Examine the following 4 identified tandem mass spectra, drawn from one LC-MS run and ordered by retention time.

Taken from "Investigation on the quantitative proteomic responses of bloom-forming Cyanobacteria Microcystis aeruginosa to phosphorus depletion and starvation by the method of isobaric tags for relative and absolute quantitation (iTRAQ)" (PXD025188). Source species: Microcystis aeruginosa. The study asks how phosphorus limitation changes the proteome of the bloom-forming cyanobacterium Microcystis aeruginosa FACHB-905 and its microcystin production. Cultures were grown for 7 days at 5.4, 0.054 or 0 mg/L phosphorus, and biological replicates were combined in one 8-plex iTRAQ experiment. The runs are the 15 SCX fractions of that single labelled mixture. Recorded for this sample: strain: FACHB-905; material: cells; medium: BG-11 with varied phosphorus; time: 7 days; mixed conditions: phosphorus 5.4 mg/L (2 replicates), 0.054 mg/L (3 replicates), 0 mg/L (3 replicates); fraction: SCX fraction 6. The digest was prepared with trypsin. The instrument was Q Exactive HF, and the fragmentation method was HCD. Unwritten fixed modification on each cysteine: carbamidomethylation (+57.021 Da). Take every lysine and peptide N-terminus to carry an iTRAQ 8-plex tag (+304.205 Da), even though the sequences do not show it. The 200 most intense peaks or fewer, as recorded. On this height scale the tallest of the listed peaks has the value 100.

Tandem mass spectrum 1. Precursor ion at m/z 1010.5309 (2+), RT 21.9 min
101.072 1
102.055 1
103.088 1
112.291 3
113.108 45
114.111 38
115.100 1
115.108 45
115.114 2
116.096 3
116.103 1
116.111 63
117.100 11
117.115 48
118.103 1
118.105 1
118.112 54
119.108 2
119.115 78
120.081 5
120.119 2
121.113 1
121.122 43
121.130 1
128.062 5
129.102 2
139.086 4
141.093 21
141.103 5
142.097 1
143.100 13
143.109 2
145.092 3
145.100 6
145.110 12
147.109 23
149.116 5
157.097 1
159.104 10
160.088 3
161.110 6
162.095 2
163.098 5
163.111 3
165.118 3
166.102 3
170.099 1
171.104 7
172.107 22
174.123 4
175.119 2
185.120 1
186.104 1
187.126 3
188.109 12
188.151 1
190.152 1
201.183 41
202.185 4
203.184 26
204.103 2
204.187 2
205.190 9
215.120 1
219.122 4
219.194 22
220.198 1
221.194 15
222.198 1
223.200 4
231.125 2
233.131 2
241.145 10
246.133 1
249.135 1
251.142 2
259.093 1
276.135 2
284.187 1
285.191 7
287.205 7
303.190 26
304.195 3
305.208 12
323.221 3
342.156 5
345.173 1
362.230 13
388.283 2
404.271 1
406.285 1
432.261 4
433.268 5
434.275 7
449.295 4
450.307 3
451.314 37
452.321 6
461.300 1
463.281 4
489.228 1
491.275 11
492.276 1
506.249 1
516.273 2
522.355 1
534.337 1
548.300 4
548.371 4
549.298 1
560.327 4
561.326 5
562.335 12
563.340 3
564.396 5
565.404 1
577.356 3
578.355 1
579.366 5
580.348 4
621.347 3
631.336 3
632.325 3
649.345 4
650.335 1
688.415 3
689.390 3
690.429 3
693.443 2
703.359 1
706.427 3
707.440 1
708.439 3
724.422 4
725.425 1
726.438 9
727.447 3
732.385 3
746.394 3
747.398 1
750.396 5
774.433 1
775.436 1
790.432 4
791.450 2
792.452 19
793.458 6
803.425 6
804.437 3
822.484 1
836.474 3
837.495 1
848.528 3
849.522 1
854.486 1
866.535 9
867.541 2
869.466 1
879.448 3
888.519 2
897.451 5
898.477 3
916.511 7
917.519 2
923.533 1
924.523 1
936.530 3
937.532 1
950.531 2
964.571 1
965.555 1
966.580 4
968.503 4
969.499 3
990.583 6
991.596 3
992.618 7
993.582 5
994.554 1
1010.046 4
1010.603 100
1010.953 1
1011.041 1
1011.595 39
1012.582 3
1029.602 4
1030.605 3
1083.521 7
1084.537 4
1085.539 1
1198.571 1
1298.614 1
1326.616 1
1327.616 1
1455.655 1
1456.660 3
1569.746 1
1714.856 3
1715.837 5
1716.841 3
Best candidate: GEGTTFADNEEIK selected as M+1 (99%)
Annotation: reporter = 119.12, reporter = 116.11, reporter = 118.11, reporter = 117.12, reporter = 113.11, reporter = 115.11, reporter = 121.12, reporter = 114.11, y1 = 451.31, b1 = 362.23, b2 = 491.28, b8 = 1083.52, y1 iso1 = 452.32, b5 = 750.40, b6 = 897.45, y2 = 564.40, b4 = 649.35, b3 = 548.30, a2 = 463.28, b7 = 968.50, b11 iso1 = 1456.66, y5 = 936.53, b4-H2O = 631.34, b7 iso1 = 969.50, a4 = 621.35, b5-H2O = 732.39, b6-H2O = 879.45, y3 = 693.44, reporter = 115.11, reporter = 120.12, reporter = 119.11, reporter = 116.10, y4 = 822.48, y2 iso1 = 565.40, b10 = 1326.62, a6 = 869.47, b11 = 1455.66, b2 iso1 = 492.28, reporter = 118.10, reporter = 118.11, reporter = 121.11, a10 = 1298.61, b10 iso1 = 1327.62, Imm-E = 102.06, y5 iso1 = 937.53, b3 iso1 = 549.30

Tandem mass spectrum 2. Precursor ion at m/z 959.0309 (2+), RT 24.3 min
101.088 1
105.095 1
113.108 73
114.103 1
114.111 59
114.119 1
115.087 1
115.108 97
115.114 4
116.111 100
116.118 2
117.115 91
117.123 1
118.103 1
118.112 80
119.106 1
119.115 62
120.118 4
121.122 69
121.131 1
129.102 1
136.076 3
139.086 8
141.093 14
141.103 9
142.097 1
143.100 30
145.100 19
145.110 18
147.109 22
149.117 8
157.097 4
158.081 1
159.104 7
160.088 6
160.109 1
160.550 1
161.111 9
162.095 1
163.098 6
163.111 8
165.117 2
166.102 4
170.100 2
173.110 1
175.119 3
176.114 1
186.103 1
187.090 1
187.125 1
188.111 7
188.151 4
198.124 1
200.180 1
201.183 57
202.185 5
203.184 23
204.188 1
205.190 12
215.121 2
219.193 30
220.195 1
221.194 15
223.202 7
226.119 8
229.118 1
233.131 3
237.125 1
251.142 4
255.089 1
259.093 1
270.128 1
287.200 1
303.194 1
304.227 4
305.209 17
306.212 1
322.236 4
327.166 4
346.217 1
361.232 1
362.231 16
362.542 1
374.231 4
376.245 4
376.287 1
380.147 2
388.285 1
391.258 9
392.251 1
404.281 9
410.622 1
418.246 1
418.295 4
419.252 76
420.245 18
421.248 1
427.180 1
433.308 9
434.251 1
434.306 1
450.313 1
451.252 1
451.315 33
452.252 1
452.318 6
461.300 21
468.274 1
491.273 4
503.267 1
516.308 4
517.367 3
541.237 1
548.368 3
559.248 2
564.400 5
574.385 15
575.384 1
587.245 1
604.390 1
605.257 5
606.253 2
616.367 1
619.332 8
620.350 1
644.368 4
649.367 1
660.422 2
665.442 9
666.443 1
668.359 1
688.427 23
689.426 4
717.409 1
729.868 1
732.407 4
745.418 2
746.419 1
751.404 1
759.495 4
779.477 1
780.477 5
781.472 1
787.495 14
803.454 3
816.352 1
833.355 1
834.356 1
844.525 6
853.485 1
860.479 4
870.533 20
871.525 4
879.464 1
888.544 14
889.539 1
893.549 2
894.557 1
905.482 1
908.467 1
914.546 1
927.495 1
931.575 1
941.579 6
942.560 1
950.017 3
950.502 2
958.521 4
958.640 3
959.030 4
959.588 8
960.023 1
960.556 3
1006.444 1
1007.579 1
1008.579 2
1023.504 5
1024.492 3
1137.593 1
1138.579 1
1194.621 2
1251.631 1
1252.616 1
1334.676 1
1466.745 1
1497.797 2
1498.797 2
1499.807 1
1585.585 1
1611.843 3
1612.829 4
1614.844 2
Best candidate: NPQTYDIDTIK selected as M+1 (99%)
Annotation: reporter = 116.11, reporter = 115.11, reporter = 117.12, reporter = 118.11, b1 = 419.25, reporter = 113.11, reporter = 121.12, reporter = 119.12, reporter = 114.11, y1 = 451.32, whole tag = 305.21, a1 = 391.26, y3 = 665.44, y1-H2O = 433.31, y1 iso1 = 452.32, y4 = 780.48, internal PQTYD = 605.26, b6 = 1023.50, y2 = 564.40, reporter = 120.12, reporter = 115.11, b3 = 644.37, internal PQT = 327.17, b2 = 516.31, Imm-Y = 136.08, precursor-NH3++ = 950.02, reporter = 116.12, y10 iso1 = 1498.80, y10 = 1497.80, y5 = 893.55, y6 = 1008.58, b4 = 745.42, whole tag iso1 = 306.21, y3 iso1 = 666.44, reporter = 119.11, b9-H2O = 1334.68, y10 iso2 = 1499.81, reporter = 114.10, reporter = 118.10, y5 iso1 = 894.56, a3 = 616.37, b8 = 1251.63, reporter = 114.12, b5 = 908.47, b4 iso1 = 746.42

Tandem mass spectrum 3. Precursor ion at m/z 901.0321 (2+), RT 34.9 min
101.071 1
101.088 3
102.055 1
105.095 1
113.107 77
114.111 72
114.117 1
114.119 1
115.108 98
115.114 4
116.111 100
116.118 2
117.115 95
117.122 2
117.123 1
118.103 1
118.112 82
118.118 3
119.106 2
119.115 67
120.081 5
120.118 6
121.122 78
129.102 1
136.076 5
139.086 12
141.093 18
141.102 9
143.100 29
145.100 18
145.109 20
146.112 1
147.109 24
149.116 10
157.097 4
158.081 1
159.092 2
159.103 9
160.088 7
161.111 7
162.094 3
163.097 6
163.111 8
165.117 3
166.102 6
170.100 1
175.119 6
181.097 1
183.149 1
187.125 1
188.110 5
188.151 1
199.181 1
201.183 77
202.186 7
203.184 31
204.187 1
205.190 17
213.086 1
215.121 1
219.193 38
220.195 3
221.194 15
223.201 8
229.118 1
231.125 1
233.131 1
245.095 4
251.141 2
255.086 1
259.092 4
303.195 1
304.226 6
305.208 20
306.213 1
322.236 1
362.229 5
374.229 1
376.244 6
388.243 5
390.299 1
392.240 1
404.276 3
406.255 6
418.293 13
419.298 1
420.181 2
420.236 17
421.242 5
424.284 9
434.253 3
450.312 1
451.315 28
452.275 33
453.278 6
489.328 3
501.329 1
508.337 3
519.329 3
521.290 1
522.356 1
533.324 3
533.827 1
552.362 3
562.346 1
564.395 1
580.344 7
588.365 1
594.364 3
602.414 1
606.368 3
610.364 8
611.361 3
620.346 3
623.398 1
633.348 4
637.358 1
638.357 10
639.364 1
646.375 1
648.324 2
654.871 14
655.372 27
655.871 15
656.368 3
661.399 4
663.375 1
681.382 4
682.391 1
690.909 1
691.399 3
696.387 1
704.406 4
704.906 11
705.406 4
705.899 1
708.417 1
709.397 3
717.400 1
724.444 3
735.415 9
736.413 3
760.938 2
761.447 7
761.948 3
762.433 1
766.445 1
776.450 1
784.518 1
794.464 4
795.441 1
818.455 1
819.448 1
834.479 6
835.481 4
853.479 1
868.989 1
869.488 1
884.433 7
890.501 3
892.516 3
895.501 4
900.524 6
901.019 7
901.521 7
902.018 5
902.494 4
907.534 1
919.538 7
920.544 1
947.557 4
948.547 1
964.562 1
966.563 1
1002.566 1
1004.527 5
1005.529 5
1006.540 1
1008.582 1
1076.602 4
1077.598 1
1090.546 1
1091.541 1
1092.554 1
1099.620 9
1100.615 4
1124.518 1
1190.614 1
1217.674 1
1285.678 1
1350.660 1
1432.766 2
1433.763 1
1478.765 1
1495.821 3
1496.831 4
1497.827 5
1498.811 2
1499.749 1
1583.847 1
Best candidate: TLSEVLETATK selected as M+1 (90%)
Annotation: reporter = 116.11, reporter = 115.11, reporter = 117.12, reporter = 118.11, reporter = 121.12, reporter = 113.11, reporter = 114.11, reporter = 119.12, y1 = 451.32, whole tag = 305.21, b4 = 735.42, precursor++ iso1 = 901.02, precursor++ iso2 = 901.52, b5 = 834.48, reporter = 120.12, b1 = 406.26, precursor++ = 900.52, precursor++ iso3 = 902.02, reporter = 115.11, b5 iso1 = 835.48, b7 = 1076.60, b6 = 947.56, y2 = 552.36, b2 = 519.33, b3 = 606.37, reporter = 118.12, b4 iso1 = 736.41, y4 = 724.44, y7++ = 533.32, reporter = 116.12, reporter = 117.12, reporter = 119.11, b3-H2O = 588.37, reporter = 118.10, b4-H2O = 717.40, y6 = 966.56, b7 iso1 = 1077.60, y5 = 853.48, reporter = 114.12, Imm-E = 102.06, y7++ iso1 = 533.83, b2-H2O = 501.33, y3 = 623.40, whole tag iso1 = 306.21, reporter = 114.12, y6-H2O = 948.55

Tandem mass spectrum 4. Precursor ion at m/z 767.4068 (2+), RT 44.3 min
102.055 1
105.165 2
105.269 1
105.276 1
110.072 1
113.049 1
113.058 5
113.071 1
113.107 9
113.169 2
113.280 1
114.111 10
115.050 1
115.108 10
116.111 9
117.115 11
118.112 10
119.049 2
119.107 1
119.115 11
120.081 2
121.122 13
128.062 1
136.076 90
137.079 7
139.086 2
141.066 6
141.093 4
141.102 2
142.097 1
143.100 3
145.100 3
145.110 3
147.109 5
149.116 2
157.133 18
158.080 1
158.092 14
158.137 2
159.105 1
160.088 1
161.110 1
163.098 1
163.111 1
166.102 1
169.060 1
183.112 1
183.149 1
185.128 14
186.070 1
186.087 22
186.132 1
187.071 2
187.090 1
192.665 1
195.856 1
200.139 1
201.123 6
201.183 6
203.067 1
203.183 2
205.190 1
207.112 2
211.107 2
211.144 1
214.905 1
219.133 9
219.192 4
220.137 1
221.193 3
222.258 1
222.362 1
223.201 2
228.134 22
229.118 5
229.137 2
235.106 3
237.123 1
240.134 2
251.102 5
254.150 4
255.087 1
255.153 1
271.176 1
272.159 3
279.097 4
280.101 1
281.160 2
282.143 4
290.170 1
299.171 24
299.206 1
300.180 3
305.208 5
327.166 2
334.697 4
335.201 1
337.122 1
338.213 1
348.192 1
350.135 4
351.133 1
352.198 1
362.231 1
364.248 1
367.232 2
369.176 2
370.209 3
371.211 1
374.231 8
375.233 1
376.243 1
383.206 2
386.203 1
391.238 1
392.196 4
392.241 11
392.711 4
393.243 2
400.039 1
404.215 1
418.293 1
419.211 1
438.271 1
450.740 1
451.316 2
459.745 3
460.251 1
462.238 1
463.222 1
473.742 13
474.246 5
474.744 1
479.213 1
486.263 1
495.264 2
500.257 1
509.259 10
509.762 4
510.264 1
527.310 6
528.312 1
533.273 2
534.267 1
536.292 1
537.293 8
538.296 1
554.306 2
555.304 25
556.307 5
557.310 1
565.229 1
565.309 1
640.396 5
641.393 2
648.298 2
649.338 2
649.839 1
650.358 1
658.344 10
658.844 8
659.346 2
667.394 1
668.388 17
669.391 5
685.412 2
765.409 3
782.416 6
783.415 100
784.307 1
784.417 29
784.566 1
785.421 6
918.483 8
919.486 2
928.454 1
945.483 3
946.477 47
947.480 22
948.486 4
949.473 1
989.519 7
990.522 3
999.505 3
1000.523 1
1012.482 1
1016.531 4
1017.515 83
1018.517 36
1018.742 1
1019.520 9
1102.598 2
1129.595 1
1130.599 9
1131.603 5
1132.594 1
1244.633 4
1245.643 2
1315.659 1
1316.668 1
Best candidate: SYIDYAINALS (99%)
Annotation: b4 = 783.42, Imm-Y = 136.08, b6 = 1017.52, b5 = 946.48, b6 iso1 = 1018.52, b4 iso1 = 784.42, b2 = 555.30, internal AIN = 299.17, internal NA = 186.09, internal IN = 228.13, b5 iso1 = 947.48, internal AI-CO = 157.13, b3 = 668.39, internal AI = 185.13, internal NA-CO = 158.09, reporter = 121.12, reporter = 117.12, reporter = 119.12, b1 = 392.24, reporter = 114.11, reporter = 118.11, reporter = 115.11, b6 iso2 = 1019.52, b7 = 1130.60, reporter = 116.11, reporter = 113.11, y2 = 219.13, b2-H2O = 537.29, a5 = 918.48, a6 = 989.52, Imm-Y iso1 = 137.08, y2-H2O = 201.12, a2 = 527.31, b4 iso2 = 785.42, internal DY-CO = 251.10, whole tag = 305.21, a3 = 640.40, internal ID = 229.12, b7 iso1 = 1131.60, b3 iso1 = 669.39, b2 iso1 = 556.31, internal DY = 279.10, internal DYA = 350.14, b5 iso2 = 948.49, b8 = 1244.63, internal AINA = 370.21, b6-H2O = 999.51, internal YA = 235.11, y3-H2O = 272.16, b4-H2O = 765.41, a6 iso1 = 990.52, b8 iso1 = 1245.64, a5 iso1 = 919.49, internal YA-CO = 207.11, b1 iso1 = 393.24, internal IN iso1 = 229.14, internal AI-CO iso1 = 158.14, a7 = 1102.60, b2-H2O iso1 = 538.30, a2 iso1 = 528.31, internal AI iso1 = 186.13, internal IN-CO = 200.14, internal NA iso1 = 187.09, y2 iso1 = 220.14, reporter = 119.11, y4-H2O = 386.20, internal YAI = 348.19, a1 = 364.25, internal AINA iso1 = 371.21, y3 = 290.17, b2 iso2 = 557.31, internal DY iso1 = 280.10, y4 = 404.22